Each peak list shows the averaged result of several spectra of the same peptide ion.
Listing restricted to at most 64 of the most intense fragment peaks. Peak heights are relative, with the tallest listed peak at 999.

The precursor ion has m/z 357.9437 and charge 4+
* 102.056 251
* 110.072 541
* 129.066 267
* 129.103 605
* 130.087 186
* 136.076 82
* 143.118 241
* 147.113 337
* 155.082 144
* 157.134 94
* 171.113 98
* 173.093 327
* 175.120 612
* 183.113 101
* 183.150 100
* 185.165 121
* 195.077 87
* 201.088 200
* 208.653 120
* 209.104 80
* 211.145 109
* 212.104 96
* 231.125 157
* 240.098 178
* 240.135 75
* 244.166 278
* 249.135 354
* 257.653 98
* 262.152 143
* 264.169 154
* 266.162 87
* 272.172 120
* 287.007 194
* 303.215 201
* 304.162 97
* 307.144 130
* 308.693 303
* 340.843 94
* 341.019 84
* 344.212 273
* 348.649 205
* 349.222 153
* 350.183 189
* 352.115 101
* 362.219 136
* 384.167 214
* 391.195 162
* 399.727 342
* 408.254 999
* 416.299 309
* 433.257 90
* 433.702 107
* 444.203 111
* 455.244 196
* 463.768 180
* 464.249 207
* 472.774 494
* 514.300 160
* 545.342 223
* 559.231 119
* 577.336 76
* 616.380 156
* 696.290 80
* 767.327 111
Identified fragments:
mz,ion
129.10,y1-H2O+
110.07,imm(H)
249.14,b2-NH3+
147.11,y1+
384.17,y6++
348.65,y5++
130.09,y1-NH3+
362.22,b3-NH3+
307.14,y2+
559.23,y4+
767.33,y6+
444.20,y3+
433.70,y7++
433.26,b4-NH3+
266.16,b2+
696.29,y5+
Assignment: KHIALVAHDHC[Carbamidomethyl]K
P(correct): 99%
Chemical formula: C62H101N21O16S
Calculated mass: 1427.7456 Da
Protein match: Methylglyoxal synthase (mgsA, P0A731)
Position in protein: 12-23
Species: Escherichia coli
Residues whose order the peaks leave open: K1-H2, I3-L5

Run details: Organism of origin: Escherichia coli. The fragmentation method was HCD.